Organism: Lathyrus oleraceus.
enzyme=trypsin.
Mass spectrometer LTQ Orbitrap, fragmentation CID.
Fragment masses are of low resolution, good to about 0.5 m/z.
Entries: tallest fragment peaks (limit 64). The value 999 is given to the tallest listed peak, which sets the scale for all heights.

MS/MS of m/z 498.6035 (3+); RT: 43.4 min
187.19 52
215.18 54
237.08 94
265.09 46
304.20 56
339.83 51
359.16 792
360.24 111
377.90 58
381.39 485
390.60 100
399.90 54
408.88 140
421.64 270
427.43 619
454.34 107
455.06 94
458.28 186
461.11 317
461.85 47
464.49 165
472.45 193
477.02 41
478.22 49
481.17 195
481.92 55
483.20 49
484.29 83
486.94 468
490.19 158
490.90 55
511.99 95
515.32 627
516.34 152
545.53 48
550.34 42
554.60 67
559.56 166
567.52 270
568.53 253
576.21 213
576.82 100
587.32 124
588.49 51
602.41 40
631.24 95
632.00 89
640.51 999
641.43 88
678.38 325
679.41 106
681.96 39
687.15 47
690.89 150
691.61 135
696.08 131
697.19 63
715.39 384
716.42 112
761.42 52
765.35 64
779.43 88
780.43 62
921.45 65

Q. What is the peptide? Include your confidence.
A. LTKEDKTYGVPSR (high, 99%)

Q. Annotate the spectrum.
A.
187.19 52 a2
215.18 54 b2
237.08 94 none
265.09 46 none
304.20 56 none
339.83 51 y6++
359.16 792 y3
360.24 111 y3 iso1
377.90 58 none
381.39 485 y7-H2O++
390.60 100 y7++
399.90 54 none
408.88 140 b7++
421.64 270 none
427.43 619 y11+++
454.34 107 y8++ or b4-H2O
455.06 94 none
458.28 186 y4
461.11 317 y12+++
461.85 47 none
464.49 165 none
472.45 193 none
477.02 41 none
478.22 49 none
481.17 195 none
481.92 55 none
483.20 49 none
484.29 83 none
486.94 468 none
490.19 158 b8++
490.90 55 none
511.99 95 y9++
515.32 627 y5
516.34 152 y5 iso1
545.53 48 none
550.34 42 none
554.60 67 none
559.56 166 b10-H2O++
567.52 270 none
568.53 253 none
576.21 213 y10++
576.82 100 none
587.32 124 b5
588.49 51 b5 iso1
602.41 40 none
631.24 95 none
632.00 89 none
640.51 999 y11++
641.43 88 none
678.38 325 y6
679.41 106 y6 iso1
681.96 39 y12-H2O++
687.15 47 none
690.89 150 y12++
691.61 135 none
696.08 131 none
697.19 63 none
715.39 384 b6
716.42 112 b6 iso1
761.42 52 y7-H2O
765.35 64 none
779.43 88 y7
780.43 62 none
921.45 65 none

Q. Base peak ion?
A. At m/z 640.51 the ion is y11++, which denotes the last 11 residues (KEDKTYGVPSR), charge 2+.

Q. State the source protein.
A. Guanine nucleotide-binding protein subunit beta (KIW84_070133, A0A9D4VEV3, Pisum sativum), residues 45 to 57.

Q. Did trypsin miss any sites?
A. Total missed: 2 (after K3 and K6).

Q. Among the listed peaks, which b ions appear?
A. b2, b5, b6, b7 and b8.